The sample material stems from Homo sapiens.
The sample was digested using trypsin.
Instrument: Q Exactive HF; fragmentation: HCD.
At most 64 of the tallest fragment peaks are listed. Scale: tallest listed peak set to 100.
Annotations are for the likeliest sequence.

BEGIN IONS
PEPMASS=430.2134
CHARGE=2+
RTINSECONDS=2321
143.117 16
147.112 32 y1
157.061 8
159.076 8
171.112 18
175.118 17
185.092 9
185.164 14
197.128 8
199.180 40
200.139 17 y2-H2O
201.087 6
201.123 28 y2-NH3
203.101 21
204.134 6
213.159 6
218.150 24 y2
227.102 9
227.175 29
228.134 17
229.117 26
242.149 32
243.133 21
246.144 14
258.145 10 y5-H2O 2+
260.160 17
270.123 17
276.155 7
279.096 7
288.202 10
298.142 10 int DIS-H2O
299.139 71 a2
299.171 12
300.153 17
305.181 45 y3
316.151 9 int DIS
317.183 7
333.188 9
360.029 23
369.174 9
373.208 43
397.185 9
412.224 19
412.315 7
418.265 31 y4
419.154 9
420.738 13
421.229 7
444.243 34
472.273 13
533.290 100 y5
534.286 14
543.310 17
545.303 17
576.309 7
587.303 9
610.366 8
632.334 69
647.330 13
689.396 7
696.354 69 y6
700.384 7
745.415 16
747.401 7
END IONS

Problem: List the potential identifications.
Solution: YYDISAK, near certain

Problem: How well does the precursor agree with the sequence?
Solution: Calculated m/z 430.2134 implies an error of -0.1 ppm.

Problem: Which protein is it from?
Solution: GTP-binding nuclear protein Ran (RAN, P62826), residues 146 to 152.